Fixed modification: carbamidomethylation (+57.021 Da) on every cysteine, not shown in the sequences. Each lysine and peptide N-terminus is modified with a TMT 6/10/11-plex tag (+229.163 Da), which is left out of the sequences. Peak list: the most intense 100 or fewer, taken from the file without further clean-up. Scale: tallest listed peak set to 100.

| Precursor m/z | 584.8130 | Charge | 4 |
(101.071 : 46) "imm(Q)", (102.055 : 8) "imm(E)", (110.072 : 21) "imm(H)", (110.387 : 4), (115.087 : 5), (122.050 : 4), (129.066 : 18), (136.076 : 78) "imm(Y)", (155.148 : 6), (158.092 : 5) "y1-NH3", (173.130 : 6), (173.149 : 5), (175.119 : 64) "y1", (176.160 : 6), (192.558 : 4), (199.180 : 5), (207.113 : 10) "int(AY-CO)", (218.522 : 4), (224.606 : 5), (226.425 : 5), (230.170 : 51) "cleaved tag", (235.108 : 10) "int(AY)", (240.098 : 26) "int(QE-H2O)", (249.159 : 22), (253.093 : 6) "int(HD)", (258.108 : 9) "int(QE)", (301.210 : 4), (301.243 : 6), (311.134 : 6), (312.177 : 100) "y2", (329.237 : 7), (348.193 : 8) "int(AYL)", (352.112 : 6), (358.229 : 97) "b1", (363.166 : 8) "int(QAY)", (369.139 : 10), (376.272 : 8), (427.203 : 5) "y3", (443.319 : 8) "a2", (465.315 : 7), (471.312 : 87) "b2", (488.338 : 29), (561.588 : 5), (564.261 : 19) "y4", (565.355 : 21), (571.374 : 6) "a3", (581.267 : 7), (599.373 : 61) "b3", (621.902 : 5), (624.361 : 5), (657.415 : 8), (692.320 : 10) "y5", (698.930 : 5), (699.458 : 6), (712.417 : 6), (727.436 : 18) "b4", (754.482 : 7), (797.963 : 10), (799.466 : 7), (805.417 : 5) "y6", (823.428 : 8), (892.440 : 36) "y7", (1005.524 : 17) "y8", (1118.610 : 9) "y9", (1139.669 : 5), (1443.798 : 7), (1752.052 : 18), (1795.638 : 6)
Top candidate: QLQQEQAYLLSLQHDHR
Certainty: 0.99
Elemental formula: C99[13C]4H163N30[15N]O31; Calculated monoisotopic mass: 2335.2236 Da; Error: -0.3 ppm; Share of listed intensity explained: 72%; Taxon: Homo sapiens; Precursor neutral mass: 2335.223 Da

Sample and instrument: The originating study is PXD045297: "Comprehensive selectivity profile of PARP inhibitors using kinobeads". Sample organism: Homo sapiens. Lysate mix (HEK293, K-562, placenta, HepG2) incubated with kinobeads and inhibitor dose series (30 uM start, 5-fold dilution); TMT labelled, no offline fractionation, Orbitrap LC-MS/MS. Digestion protease: trypsin.